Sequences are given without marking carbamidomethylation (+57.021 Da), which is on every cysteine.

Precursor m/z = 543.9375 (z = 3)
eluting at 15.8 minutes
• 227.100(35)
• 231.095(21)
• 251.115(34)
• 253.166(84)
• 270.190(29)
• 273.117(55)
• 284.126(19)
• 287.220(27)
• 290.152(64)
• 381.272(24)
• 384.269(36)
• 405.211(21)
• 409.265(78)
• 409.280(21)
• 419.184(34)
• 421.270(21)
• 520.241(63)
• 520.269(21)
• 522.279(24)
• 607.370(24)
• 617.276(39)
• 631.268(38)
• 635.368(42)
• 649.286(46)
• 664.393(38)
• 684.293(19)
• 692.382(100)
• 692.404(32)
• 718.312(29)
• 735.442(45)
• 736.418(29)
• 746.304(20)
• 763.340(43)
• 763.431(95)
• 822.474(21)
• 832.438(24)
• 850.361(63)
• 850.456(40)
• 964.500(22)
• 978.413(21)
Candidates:
1. LRRPEGASNETERD | 99%
Formula: C64H108N24O26 | Calculated monoisotopic mass: 1628.7867 Da | Error: +2.5 ppm | Bond coverage: 8 of 13 | Taxon: Mus musculus | Precursor neutral mass: 1628.791 Da
Assigned peaks:
  692.382 b6-NH3
  763.431 b7-NH3
  253.166 b2-NH3
  409.265 b3-NH3
  290.152 y2
  520.241 y4
  850.361 y7
  273.117 y2-NH3
  649.286 y5
  763.340 y6
  635.368 b5-NH3
  850.456 b8-NH3
  631.268 y5-H2O
  419.184 y3
  270.190 b2
  964.500 b9-NH3
  978.413 y9
  746.304 y6-NH3
  284.126 int PEG

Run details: Taxonomy: Mus musculus. Proteins were proteolysed with trypsin. MS/MS acquired on TripleTOF 5600.